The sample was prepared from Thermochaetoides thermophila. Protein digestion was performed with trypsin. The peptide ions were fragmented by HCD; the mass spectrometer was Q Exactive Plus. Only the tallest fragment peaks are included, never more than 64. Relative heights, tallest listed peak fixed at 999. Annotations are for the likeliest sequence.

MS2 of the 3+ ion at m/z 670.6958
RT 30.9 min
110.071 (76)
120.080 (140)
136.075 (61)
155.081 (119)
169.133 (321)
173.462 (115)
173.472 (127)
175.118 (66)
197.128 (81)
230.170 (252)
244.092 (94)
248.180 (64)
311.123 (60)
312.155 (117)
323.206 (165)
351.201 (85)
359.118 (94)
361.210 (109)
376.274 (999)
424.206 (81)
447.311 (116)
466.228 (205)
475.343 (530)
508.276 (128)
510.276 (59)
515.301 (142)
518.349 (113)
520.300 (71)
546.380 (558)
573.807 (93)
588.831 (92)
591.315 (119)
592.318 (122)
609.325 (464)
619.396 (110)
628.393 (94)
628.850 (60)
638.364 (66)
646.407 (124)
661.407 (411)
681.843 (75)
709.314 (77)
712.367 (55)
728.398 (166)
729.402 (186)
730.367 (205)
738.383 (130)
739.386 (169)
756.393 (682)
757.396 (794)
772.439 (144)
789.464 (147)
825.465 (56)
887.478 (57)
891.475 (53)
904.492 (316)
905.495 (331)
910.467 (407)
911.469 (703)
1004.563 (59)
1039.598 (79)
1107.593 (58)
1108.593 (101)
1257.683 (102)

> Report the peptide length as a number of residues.
Residue count: 14.

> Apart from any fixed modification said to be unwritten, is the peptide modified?
Yes. To report: a TMT 6/10/11-plex tag on the N-terminus and a TMT 6/10/11-plex tag on K14.

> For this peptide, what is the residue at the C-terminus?
Lysine (K).

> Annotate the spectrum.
{"376.274": "y1+", "756.393": "b4+", "546.380": "y3+", "475.343": "y2+", "609.325": "b3+", "661.407": "y4+", "910.467": "b6+", "905.495": "y6+ 13C", "169.133": "int. PV-CO", "904.492": "y6+", "230.170": "intact tag", "466.228": "int. PGPVD", "728.398": "a4+", "789.464": "y5+", "772.439": "y5-NH3+", "120.080": "immonium F", "738.383": "b4-H2O+", "508.276": "b2+", "591.315": "b3-H2O+", "155.081": "int. PG", "312.155": "int. PVD", "361.210": "b1+", "244.092": "int. DQ", "359.118": "int. DQD", "351.201": "int. PGPV", "197.128": "int. PV"}

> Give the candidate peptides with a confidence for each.
- [TMT6plex]-MFTFPGPVDQDAVK[TMT6plex]: secure, 99%

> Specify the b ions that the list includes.
b1, b2, b3, b4 and b6.

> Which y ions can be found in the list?
y1, y2, y3, y4, y5 and y6.